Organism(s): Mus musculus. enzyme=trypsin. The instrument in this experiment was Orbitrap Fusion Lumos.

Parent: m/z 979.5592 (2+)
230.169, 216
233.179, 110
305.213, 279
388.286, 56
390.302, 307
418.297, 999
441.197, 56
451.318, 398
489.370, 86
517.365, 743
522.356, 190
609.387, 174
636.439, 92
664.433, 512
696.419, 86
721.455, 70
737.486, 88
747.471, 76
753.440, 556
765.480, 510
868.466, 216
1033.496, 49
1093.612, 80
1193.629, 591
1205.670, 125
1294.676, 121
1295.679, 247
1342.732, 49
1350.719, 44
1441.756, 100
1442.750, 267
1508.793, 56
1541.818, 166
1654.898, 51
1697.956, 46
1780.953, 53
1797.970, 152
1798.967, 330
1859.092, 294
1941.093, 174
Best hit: (+304.21)-LVFTPK(+100.02)DGSSAK(+304.21)
Confidence in the match: highly likely, 90%
Other contenders: none found
Precursor mass error: +1.1 ppm | Matched intensity: 72% | From protein: Isocitrate dehydrogenase [NADP], mitochondrial (Idh2, P54071) | Residues: 194-205 | Precursor neutral mass: 1957.104 Da | Order not fixed by the main ion series: P5-K6
Peak annotations: {"y1": 451.318, "y2": 522.356, "y3": 609.387, "y4": 696.419, "y5": 753.440, "y6": 868.466, "y8": 1193.629, "y9": 1294.676, "y10": 1441.756, "b1": 418.297, "b2": 517.365, "b3": 664.433, "b4": 765.480, "b7": 1205.670, "b4-H2O": 747.471, "a1": 390.302, "a2": 489.370, "a3": 636.439, "a4": 737.486, "int PK(+100.02)D": 441.197, "whole tag": 305.213}